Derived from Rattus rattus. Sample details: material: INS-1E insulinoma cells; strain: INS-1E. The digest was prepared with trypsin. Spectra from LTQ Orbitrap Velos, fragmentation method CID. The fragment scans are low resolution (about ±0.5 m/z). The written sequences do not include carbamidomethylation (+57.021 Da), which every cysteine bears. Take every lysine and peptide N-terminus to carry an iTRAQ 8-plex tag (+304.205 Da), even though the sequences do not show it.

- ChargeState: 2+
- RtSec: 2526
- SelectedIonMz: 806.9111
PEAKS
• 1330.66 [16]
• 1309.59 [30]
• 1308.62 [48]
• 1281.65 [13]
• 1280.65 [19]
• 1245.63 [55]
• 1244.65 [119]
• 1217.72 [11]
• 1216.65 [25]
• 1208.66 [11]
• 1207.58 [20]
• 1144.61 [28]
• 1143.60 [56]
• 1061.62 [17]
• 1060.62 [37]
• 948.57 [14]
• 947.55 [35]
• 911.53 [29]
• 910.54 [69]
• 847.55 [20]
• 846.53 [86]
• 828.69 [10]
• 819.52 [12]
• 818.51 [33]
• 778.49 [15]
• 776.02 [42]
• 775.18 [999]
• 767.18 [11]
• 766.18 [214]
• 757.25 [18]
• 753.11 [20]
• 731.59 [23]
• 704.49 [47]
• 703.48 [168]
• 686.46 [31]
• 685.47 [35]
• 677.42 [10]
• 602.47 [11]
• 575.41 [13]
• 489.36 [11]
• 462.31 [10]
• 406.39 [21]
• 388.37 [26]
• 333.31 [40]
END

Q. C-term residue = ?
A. Arginine (R)

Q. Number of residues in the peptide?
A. Number of residues: 11.

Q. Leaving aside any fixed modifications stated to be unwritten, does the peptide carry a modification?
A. Affirmative: oxidation on M2.

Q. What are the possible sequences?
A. TM(+15.99)LEDQLEGTR (prob. 99%)

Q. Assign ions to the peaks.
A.
333.31 → y(3)
406.39 → b(1)
462.31 → y(4)
685.47 → y(6)-H2O
703.48 → y(6)
704.49 → y(6) isotope
818.51 → y(7)
819.52 → y(7) isotope
910.54 → b(5)
911.53 → b(5) isotope
947.55 → y(8)
948.57 → y(8) isotope
1060.62 → y(9)
1061.62 → y(9) isotope
1207.58 → y(10)
1208.66 → y(10) isotope

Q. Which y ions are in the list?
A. y3, y4, y6, y7, y8, y9 and y10.

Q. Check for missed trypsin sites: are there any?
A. No missed sites.